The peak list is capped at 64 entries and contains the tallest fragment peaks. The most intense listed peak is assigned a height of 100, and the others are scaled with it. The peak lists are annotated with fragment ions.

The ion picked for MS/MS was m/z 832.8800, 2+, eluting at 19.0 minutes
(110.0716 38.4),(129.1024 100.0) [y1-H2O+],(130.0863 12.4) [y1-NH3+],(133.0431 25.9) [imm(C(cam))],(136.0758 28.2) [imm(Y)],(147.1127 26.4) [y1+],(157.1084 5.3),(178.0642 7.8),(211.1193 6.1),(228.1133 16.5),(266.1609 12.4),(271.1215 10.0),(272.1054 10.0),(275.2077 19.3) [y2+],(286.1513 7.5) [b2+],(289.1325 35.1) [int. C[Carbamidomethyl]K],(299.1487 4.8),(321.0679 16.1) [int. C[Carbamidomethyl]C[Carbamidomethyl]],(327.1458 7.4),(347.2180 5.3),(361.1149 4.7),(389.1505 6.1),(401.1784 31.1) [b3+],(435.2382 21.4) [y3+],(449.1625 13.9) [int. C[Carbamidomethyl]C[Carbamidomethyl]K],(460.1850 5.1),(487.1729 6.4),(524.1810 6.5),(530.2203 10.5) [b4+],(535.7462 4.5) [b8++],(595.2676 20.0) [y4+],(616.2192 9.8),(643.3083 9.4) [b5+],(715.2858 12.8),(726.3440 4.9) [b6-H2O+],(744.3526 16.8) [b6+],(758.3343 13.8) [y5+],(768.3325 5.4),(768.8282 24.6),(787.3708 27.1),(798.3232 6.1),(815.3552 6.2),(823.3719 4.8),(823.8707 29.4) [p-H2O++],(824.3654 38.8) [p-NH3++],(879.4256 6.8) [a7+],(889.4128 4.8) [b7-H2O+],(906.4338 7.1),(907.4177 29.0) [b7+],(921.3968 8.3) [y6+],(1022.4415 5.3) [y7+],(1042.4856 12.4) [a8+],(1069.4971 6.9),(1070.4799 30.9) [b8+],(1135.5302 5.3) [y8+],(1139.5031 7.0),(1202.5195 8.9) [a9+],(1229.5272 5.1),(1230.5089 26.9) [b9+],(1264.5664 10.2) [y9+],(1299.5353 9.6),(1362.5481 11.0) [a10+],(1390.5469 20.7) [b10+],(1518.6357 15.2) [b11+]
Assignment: REN[Deamidated]ELTYYC[Carbamidomethyl]C[Carbamidomethyl]KK (confidence 90%)
PTMs: deamidation on N3, carbamidomethylation on C9 and carbamidomethylation on C10 | Error: +7.2 ppm | Protein: CD59 glycoprotein (CD59, P13987) | Species: Homo sapiens | Precursor neutral mass: 1663.745 Da

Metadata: Species of origin: Homo sapiens. Experimental condition: material: urine; clinical group: healthy; extract: protein fraction (ultrafiltration retentate, digested); fraction: fraction 7-9; method: LC-MS/MS, Q Exactive. Fragmentation was carried out by HCD.